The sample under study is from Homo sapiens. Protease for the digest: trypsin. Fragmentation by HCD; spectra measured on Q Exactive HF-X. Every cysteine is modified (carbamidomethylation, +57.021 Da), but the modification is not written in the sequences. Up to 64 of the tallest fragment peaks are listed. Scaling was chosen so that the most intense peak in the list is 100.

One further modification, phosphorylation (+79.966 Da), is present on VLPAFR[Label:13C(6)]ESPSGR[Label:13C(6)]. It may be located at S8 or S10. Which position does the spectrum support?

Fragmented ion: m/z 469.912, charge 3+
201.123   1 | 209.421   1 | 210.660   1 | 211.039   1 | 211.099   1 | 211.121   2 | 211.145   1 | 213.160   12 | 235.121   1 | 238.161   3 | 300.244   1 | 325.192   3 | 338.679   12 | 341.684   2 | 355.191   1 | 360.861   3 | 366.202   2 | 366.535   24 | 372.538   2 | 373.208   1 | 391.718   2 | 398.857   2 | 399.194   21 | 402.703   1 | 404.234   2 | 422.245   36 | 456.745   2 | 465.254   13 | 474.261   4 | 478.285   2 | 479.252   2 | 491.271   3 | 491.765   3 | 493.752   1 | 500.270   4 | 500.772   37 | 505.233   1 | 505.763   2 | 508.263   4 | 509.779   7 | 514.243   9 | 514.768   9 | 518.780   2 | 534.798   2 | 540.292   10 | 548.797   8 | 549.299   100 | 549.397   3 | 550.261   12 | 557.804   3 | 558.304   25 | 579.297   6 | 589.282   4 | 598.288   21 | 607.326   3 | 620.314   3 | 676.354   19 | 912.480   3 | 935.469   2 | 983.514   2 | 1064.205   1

When tested against y3 at 325.192 and y4 at 422.245, the placement at S8 holds and the placement at S10 does not. The modification is placed on S8, which gives VLPAFR[Label:13C(6)]ES[Phospho]PSGR[Label:13C(6)].

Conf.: 0.99
Peak labels: internal LP at 211.145, b2 at 213.160, y2 at 238.161, y3 at 325.192, y7-H3PO4++ at 391.718, y10+++ at 399.194, y4-H2O at 404.234, y4 at 422.245, y8-H3PO4++ at 465.254, internal PAFR[Label:13C(6)] at 478.285, y5-H3PO4 at 491.271, y9-H3PO4++ at 500.772, y8-H2O++ at 505.233, y8++ at 514.243, y10-H3PO4++ at 549.299, y10-H2O++ at 589.282, y10++ at 598.288, internal PAFR[Label:13C(6)]E at 607.326, y6-H3PO4 at 620.314